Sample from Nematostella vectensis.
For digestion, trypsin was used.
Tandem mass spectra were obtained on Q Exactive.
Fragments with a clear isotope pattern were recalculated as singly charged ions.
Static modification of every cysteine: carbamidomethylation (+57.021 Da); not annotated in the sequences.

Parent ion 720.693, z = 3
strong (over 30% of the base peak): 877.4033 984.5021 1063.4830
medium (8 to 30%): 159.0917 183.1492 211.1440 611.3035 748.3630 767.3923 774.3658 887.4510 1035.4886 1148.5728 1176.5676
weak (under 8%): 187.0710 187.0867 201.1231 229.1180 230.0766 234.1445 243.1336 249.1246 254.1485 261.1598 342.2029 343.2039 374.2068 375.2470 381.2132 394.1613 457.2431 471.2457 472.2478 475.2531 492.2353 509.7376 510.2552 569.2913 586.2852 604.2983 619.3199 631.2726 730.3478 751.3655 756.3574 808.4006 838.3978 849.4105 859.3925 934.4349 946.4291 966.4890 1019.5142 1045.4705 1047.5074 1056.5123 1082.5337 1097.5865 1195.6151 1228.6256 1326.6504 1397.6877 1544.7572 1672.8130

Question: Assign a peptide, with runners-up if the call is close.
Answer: ERVSFEEWLPIYTEFSK - near certain, 99%

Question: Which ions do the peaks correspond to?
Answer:
159.09 Imm-W
183.15 int. LP-CO
211.14 int. LP
234.14 y2
374.21 int. PIY
381.21 y3
394.16 int. YTE
472.25 b4
475.25 int. PIYT
510.26 y4
604.30 int. PIYTE
611.30 y5
619.32 b5
730.35 b6-H2O
748.36 b6
751.37 int. PIYTEF
756.36 y6-H2O
774.37 y6
849.41 a7
859.39 b7-H2O
877.40 b7
887.45 y7
966.49 y8-H2O
984.50 y8
1035.49 a8
1045.47 b8-H2O
1063.48 b8
1097.59 y9
1148.57 a9
1176.57 b9